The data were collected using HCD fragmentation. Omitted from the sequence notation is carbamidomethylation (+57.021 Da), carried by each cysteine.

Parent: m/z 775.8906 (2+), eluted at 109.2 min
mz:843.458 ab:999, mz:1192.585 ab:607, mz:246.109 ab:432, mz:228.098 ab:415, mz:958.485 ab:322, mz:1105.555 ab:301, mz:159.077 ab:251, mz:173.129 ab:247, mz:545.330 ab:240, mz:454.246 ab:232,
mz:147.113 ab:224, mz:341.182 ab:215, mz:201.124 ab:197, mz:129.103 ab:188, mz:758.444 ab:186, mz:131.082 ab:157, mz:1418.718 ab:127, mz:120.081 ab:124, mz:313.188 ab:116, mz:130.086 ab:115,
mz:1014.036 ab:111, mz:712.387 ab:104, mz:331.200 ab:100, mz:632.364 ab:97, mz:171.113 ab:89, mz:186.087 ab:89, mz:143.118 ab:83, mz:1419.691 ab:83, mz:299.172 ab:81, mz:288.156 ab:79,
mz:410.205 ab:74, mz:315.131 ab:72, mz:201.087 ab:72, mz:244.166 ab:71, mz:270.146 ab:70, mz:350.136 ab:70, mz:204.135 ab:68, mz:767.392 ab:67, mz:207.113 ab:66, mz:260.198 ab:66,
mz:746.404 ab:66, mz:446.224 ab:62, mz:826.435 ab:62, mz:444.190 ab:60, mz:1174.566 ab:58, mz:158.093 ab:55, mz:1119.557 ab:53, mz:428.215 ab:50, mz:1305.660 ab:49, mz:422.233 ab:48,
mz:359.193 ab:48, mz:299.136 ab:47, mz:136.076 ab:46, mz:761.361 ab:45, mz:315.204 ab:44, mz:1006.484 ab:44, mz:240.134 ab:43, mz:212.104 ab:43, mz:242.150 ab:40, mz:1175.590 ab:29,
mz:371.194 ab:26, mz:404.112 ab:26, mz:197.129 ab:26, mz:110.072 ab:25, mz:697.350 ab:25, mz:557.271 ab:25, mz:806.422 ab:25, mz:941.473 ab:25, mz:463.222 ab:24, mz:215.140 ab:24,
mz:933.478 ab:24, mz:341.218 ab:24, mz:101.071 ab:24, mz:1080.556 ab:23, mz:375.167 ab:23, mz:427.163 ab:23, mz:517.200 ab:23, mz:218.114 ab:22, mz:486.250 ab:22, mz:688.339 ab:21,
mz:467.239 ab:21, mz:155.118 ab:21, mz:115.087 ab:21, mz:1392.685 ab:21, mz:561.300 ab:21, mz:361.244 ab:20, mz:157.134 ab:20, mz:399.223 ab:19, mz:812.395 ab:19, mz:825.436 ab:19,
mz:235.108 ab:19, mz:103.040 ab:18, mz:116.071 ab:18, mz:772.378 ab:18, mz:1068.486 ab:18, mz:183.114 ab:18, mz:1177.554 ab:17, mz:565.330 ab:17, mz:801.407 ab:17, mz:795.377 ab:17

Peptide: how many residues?
Residue count: 15.

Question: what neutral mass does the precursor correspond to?
First m/z − 1.00728, then × 2: 1549.767 Da.

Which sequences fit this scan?
SASISFDPNSPSTLK, probability 0.99

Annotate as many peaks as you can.
Imm-F = 120.081, y1-H2O = 129.103, y1-NH3 = 130.086, a2 = 131.082, y1 = 147.113, b2 = 159.077, internal SI-CO = 173.129, internal SI-H2O = 183.114, internal TL-H2O = 197.129, internal SI = 201.124, internal SF-CO = 207.113, internal PN = 212.104, internal TL = 215.140, a3 = 218.114, b3-H2O = 228.098, internal SF = 235.108, b3 = 246.109, y2 = 260.198, internal SIS-H2O = 270.146, internal SIS = 288.156, internal PNS = 299.136, a4 = 331.200, b4-H2O = 341.182, internal SFD = 350.136, b4 = 359.193, y3 = 361.244, internal PSTL = 399.223, y8(2+) = 422.233, b5-H2O = 428.215, b5 = 446.224, internal ISFD = 463.222, y5 = 545.330, y6 = 632.364, y13-NH3(2+) = 688.339, y7 = 746.404, y8-NH3 = 826.435, y8 = 843.458, y9 = 958.485, y10 = 1105.555, y11-H2O = 1174.566, y11 = 1192.585, y12 = 1305.660

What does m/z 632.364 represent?
Assignment for m/z 632.364: y6, i.e. the last 6 residues (SPSTLK), charge 1+.

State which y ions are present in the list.
y1, y2, y3, y5, y6, y7, y8, y9, y10, y11 and y12.

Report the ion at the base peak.
At m/z 843.458 the ion is y8, which denotes the last 8 residues (PNSPSTLK), charge 1+.